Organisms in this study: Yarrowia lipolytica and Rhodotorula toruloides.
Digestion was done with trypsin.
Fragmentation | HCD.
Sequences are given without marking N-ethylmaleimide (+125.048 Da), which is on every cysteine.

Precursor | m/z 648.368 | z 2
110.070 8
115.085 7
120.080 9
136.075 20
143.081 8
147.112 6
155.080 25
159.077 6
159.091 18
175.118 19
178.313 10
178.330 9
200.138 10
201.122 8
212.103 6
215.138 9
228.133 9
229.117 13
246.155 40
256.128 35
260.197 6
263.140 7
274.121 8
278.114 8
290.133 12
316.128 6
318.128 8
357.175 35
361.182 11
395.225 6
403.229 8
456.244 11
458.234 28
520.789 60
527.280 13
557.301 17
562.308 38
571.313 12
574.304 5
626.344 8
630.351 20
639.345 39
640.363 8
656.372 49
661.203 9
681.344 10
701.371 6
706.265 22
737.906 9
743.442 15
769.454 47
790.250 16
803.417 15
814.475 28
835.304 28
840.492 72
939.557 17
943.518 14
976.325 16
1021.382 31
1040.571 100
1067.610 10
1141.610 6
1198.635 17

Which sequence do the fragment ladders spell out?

Precursor at m/z 648.368 and 2+, hence neutral mass 1294.721 Da.

We read the y series from the C-terminus, starting from water plus a proton (19.018):
y1 175.118: +156.100 = R
y2 246.155: +71.037 = A
y3 361.182: +115.027 = D
y4 458.234: +97.052 = P
y5 557.301: +99.067 = V
y6 656.372: +99.071 = V
y7 769.454: +113.082 = L/I
y8 840.492: +71.038 = A
y9 939.557: +99.065 = V
y10 1067.610: +128.053 = Q
Mass difference, last y ion to MH+: 228.12 = a gap consistent with D + L/I, or E + V

The b ions, taken from the N-terminus, build up from a proton (1.007):
b2 229.117: +228.110 = a gap consistent with D + L/I, or E + V, or M + P
b3 357.175: +128.058 = Q
b4 456.244: +99.069 = V
b5 527.280: +71.036 = A
b6 640.363: +113.083 = L/I

These steps get as far as <228.110>QVALVVPDAR, leaving the gaps open. Read L as L or I.

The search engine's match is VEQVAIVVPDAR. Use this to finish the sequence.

VE accounts for the 228.110 gap (calc. 228.111).
The peptide's calculated mass is 1294.725 Da.

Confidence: 0.99
Annotated peaks: 175.118 y1, 201.122 a2, 229.117 b2, 246.155 y2, 357.175 b3, 361.182 y3, 456.244 b4, 458.234 y4, 527.280 b5, 557.301 y5, 639.345 y6-NH3, 640.363 b6, 656.372 y6, 769.454 y7, 840.492 y8, 939.557 y9, 1067.610 y10